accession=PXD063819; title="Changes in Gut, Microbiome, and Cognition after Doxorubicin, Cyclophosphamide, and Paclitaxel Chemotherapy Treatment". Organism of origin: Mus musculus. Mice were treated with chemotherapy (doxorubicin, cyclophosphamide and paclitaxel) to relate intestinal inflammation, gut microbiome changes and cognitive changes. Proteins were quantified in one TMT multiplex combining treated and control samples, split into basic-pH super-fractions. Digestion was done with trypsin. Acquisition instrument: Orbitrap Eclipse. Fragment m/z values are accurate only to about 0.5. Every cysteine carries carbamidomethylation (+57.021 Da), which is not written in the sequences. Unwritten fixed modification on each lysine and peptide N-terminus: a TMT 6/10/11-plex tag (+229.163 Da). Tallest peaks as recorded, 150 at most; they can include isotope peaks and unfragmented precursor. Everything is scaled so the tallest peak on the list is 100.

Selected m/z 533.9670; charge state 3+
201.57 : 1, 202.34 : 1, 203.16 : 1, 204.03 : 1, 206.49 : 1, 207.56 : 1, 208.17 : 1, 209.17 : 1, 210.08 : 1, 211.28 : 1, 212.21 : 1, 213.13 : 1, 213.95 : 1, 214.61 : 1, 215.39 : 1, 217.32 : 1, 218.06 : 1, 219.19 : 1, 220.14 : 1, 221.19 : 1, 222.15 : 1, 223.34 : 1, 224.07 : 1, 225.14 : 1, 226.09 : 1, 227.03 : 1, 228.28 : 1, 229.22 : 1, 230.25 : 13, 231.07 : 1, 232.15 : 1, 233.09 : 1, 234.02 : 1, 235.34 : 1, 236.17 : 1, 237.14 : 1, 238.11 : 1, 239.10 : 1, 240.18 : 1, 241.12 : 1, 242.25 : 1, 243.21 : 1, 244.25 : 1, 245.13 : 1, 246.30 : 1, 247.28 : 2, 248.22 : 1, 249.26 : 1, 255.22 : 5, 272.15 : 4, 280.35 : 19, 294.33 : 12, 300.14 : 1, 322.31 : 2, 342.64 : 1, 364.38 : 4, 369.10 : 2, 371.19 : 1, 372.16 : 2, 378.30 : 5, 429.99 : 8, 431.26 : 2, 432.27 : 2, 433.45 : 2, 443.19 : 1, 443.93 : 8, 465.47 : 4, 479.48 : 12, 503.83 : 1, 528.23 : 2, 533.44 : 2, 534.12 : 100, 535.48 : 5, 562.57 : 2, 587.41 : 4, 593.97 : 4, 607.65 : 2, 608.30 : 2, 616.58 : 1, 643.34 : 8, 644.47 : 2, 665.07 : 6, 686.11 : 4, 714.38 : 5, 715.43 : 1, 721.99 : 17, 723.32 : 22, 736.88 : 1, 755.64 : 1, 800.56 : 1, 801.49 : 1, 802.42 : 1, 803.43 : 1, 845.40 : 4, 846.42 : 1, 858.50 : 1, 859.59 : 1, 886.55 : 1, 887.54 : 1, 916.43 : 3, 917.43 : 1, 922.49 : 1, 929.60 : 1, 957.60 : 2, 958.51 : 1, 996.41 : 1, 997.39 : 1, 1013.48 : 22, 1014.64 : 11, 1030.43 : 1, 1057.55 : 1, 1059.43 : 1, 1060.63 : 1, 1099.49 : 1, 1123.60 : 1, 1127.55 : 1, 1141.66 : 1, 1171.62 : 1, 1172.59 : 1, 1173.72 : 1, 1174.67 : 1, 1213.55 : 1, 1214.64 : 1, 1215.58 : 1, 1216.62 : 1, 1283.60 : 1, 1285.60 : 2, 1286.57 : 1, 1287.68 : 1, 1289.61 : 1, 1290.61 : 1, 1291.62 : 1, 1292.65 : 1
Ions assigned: y2-NH3 = 255.22 | y2 = 272.15 | b1^2+ = 294.33 | y5^2+ = 322.31 | b3^2+ = 378.30 | b4^2+ = 443.93 | b5^2+ = 479.48 | b1 = 587.41 | b7^2+ = 608.30 | y5 = 643.34 | y5 isotope = 644.47 | b8^2+ = 665.07 | y6 = 714.38 | y6 isotope = 715.43 | b3 = 755.64 | y7 = 845.40 | y7 isotope = 846.42 | b4 = 886.55 | b4 isotope = 887.54 | y8 = 916.43 | y8 isotope = 917.43 | b5 = 957.60 | b5 isotope = 958.51 | y9-NH3 = 996.41 | y9-NH3 isotope = 997.39 | y9 = 1013.48 | y9 isotope = 1014.64
Hits:
  KPAMAPCNPR (confidence 99%)
Elemental formula: C63[13C]8H120N18[15N]2O17S2; Explained intensity: 33%; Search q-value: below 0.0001; Protein: Polypeptide N-acetylgalactosaminyltransferase 6 (Galnt6, Q8C7U7); Protein positions: 604-613; Neutral mass: 1598.879 Da; Residues whose order the peaks leave open: P6-C7, P9-R10